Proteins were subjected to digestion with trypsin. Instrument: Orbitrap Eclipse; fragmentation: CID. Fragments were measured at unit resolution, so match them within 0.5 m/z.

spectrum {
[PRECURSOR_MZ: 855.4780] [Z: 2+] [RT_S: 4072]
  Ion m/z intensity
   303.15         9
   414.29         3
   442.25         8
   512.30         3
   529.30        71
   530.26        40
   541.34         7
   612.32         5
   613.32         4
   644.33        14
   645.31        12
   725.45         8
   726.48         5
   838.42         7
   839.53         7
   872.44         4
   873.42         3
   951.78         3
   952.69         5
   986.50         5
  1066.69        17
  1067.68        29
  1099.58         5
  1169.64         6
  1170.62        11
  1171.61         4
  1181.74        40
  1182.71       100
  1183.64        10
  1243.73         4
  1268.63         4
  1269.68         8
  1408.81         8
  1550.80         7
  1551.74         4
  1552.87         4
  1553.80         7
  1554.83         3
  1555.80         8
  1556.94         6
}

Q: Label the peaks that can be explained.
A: 303.15 -> y_2; 529.30 -> y_4; 644.33 -> y_5; 872.44 -> y_7; 1169.64 -> y_10; 1268.63 -> y_11; 442.25 -> b_1; 541.34 -> b_2; 612.32 -> b_3; 725.45 -> b_4; 838.42 -> b_5; 951.78 -> b_6; 1066.69 -> b_7; 1181.74 -> b_8; 512.30 -> y_4-17; 726.48 -> b_4 M+1

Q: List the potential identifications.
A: [+304.2071]-HVALLLDDPEQR - 99%

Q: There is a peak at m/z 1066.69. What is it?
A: Identity of m/z 1066.69: b_7 - the first 7 residues (HVALLLD), charge 1+.

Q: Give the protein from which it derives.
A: D-inositol 3-phosphate glycosyltransferase (KY5_0165c, A0A291Q0Y9), residues 358 to 369.

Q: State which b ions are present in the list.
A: b1, b2, b3, b4, b5, b6, b7 and b8.